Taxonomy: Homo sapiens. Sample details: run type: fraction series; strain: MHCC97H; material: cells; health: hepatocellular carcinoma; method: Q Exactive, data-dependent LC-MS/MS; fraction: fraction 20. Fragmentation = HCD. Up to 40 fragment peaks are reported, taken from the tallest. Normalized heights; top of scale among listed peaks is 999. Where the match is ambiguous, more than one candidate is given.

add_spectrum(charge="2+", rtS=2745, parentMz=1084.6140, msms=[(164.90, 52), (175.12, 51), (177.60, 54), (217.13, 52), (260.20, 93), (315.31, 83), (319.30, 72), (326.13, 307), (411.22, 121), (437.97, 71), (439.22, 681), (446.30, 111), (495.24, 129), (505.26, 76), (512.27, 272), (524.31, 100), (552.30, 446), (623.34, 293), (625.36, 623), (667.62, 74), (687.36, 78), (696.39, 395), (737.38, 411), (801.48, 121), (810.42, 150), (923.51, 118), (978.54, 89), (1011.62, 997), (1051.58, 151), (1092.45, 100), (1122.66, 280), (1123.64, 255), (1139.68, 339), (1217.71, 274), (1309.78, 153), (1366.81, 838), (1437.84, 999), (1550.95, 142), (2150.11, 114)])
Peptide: (ac)-M(ox)ISDLIAGGIQPLQNLSVLK
Match confidence: 90%
Modifications: acetylation on the N-terminus and oxidation on M1 | Formula: C96H166N24O30S | Monoisotopic mass: 2167.1922 Da | Precursor mass error: +9.8 ppm | Intensity explained: 40% | Bond coverage: 8 of 19 | From protein: Maleylacetoacetate isomerase (GSTZ1, O43708) | Location: 101-120 | Stretches of unproven order: M1-I6, G9-I10, P12-L13, Q14-L16, S17-V18, L19-K20
Annotated peaks: 260.20 -> y2, 446.30 -> y4, 801.48 -> y7, 1011.62 -> y9, 1139.68 -> y10, 1309.78 -> y12, 1366.81 -> y13, 1437.84 -> y14, 1122.66 -> y10-NH3